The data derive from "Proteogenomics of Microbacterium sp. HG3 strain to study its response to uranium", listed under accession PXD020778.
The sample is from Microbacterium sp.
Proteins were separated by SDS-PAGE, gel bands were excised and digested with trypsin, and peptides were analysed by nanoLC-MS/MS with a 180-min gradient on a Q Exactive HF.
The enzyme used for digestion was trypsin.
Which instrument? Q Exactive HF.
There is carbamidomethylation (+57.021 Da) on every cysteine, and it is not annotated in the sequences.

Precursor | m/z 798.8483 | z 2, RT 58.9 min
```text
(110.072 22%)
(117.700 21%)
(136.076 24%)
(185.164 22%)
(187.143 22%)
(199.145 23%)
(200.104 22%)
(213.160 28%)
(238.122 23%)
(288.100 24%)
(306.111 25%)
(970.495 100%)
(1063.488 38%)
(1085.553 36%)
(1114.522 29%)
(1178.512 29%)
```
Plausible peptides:
#1 GTM[Oxidation]LDASSVFYM[Oxidation]DK - 0.60
#2 anything else - 0.40
Precursor neutral mass: 1595.682 Da
Annotation: 136.076 (imm(Y)); 288.100 (b_3-H2O); 306.111 (b_3); 1063.488 (y_9); 1178.512 (y_10)